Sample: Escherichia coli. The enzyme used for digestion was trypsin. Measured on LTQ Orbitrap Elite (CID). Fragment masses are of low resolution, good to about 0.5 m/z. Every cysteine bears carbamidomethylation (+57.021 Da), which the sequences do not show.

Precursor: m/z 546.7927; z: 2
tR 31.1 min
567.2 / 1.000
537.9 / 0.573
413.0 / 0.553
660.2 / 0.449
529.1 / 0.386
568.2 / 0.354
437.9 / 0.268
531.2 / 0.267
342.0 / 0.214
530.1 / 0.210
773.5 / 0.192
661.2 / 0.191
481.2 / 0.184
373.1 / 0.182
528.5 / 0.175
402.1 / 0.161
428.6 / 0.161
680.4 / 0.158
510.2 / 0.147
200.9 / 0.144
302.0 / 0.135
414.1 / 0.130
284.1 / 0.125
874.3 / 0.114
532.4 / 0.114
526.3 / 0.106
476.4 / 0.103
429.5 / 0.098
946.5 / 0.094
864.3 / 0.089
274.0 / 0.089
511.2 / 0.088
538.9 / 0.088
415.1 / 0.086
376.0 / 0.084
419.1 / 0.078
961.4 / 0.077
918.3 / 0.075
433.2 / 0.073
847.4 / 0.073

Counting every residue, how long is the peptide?
Number of residues: 9.

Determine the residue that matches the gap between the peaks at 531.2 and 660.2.
With a residue mass of 129.0, glutamate (E) matches the gap of 129.0.

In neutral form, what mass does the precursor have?
Subtract 1.00728 from the m/z and multiply the result by 2: 1091.571 Da.

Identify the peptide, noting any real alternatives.
MSTIEERVK, probability 0.99

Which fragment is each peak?
ion	m/z
precursor-H2O++	537.9
y5	660.2
y4	531.2
y5 isotope	661.2
y8++	481.2
y3	402.1
b2-H2O	200.9
b3-H2O	302.0
y7	874.3
b8	946.5
y8	961.4
a8	918.3
b4	433.2
b7	847.4